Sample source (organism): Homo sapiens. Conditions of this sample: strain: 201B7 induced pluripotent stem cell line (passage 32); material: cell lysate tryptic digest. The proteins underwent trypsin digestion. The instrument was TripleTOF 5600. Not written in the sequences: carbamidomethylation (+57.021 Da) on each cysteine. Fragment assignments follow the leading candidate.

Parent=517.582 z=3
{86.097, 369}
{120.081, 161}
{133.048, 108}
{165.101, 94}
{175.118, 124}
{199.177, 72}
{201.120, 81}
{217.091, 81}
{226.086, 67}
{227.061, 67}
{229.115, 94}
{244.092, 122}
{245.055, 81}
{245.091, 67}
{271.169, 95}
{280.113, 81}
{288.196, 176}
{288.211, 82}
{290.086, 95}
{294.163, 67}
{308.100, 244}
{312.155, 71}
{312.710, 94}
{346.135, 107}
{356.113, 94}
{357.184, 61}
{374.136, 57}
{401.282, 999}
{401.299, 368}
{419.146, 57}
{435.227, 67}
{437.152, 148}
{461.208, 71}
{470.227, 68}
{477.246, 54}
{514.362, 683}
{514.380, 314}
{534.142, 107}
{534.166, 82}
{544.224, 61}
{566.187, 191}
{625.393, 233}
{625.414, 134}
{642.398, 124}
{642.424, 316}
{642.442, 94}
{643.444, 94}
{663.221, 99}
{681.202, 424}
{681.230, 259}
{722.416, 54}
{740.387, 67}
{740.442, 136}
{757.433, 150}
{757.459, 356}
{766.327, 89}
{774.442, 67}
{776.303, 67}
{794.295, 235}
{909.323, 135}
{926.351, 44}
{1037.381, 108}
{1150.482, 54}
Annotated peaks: 175.118 = y1 +R; 288.196 = y2 +L; 401.282 = y3 +L; 514.380 = y4 +I; 642.424 = y5 +Q; 757.459 = y6 +D; 308.100 = b2 +FC; 437.152 = b3 +E; 566.187 = b4 +E; 681.230 = b5 +D; 794.295 = b6 +I; 909.323 = b7 +D; 1037.381 = b8 +Q; 1150.482 = b9 +I; 625.393 = y5-NH3; 740.442 = y6-NH3; 419.146 = b3-H2O; 663.221 = b5-H2O; 776.303 = b6-H2O; 280.113 = a2; 201.120 = int. DI-CO; 229.115 = int. DI; 244.092 = int. DQ; 86.097 = L/I immonium; 120.081 = F immonium
Putative peptide: FCEEDIDQILLR
Est. probability: 99%
Modified residues: only the fixed ones
Observed mass: 1549.724 Da